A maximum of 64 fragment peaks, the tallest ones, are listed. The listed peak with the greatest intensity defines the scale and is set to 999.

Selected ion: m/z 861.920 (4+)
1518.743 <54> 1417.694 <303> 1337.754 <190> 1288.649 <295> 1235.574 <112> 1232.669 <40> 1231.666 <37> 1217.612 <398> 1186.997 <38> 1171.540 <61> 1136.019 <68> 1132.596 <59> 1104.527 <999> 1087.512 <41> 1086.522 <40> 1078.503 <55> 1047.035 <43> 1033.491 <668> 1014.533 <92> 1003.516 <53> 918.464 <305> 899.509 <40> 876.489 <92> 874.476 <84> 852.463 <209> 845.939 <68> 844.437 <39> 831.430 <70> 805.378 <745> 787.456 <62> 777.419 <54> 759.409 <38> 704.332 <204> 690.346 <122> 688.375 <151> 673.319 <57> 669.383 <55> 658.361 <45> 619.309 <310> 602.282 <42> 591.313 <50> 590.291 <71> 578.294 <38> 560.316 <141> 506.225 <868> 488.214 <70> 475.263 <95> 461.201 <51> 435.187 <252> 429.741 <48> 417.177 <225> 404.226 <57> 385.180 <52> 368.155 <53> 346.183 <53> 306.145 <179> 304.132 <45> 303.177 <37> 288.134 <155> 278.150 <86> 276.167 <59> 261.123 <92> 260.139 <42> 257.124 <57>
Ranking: {"M[+15.9949]KSVITTVVGAADSASRFPSASDM[+15.9949]ESVQGSIQR": "fairly high, 90%"}
Modifications: oxidation on M1 and oxidation on M24
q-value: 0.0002
Observed mass: 3443.651 Da
Peak annotations:
1518.743 <54> [unknown] 1417.694 <303> [unknown] 1337.754 <190> [unknown] 1288.649 <295> [unknown] 1235.574 <112> [y24^2] 1232.669 <40> [unknown] 1231.666 <37> [unknown] 1217.612 <398> [unknown] 1186.997 <38> [unknown] 1171.540 <61> [y22^2] 1136.019 <68> [y21^2] 1132.596 <59> [unknown] 1104.527 <999> [unknown] 1087.512 <41> [unknown] 1086.522 <40> [unknown] 1078.503 <55> [y20^2] 1047.035 <43> [b21^2] 1033.491 <668> [unknown] 1014.533 <92> [unknown] 1003.516 <53> [y9] 918.464 <305> [unknown] 899.509 <40> [unknown] 876.489 <92> [b8] 874.476 <84> [y8] 852.463 <209> [unknown] 845.939 <68> [b17^2] 844.437 <39> [unknown] 831.430 <70> [unknown] 805.378 <745> [unknown] 787.456 <62> [unknown] 777.419 <54> [b7] 759.409 <38> [b7-18] 704.332 <204> [unknown] 690.346 <122> [unknown] 688.375 <151> [y6] 673.319 <57> [unknown] 669.383 <55> [unknown] 658.361 <45> [b6-18] 619.309 <310> [unknown] 602.282 <42> [unknown] 591.313 <50> [unknown] 590.291 <71> [unknown] 578.294 <38> [unknown] 560.316 <141> [y5] 506.225 <868> [unknown] 488.214 <70> [unknown] 475.263 <95> [unknown] 461.201 <51> [unknown] 435.187 <252> [unknown] 429.741 <48> [b8-18^2] 417.177 <225> [unknown] 404.226 <57> [unknown] 385.180 <52> [unknown] 368.155 <53> [unknown] 346.183 <53> [unknown] 306.145 <179> [unknown] 304.132 <45> [unknown] 303.177 <37> [y2] 288.134 <155> [unknown] 278.150 <86> [unknown] 276.167 <59> [unknown] 261.123 <92> [unknown] 260.139 <42> [unknown] 257.124 <57> [unknown]

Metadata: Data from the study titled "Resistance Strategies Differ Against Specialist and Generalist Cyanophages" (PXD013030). Experimental condition: organism: Synechococcus; treatment: cyanophage infection. Proteins were digested with trypsin. Acquisition: HCD on Q Exactive.